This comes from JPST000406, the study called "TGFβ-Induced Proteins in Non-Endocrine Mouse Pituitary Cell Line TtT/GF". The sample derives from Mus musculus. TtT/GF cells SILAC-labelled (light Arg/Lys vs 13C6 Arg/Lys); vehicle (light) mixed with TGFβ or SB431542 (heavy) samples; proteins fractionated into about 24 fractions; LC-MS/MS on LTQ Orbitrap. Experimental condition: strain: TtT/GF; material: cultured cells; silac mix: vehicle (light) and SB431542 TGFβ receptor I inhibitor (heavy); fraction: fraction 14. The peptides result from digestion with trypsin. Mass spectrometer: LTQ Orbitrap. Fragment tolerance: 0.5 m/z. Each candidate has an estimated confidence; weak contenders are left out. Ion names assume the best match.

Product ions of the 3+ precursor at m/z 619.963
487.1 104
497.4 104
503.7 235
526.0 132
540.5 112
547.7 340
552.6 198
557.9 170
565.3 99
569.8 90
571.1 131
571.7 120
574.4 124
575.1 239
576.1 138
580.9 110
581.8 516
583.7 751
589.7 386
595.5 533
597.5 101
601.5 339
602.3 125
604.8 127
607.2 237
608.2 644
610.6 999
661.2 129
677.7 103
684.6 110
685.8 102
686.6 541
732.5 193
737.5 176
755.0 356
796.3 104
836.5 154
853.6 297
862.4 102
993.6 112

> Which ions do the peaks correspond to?
661.2	y5
993.6	y8
497.4	y8++
686.6	y11++
755.0	y12++
836.5	y13++
581.8	y14+++
487.1	b4
737.5	b6
526.0	b9++
732.5	b12++
796.3	b13++
853.6	b14++

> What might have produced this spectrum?
DAYHHLQGQFHEQNK[Label:13C(6)], probability 0.99

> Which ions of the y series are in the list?
y5, y8, y11, y12, y13 and y14.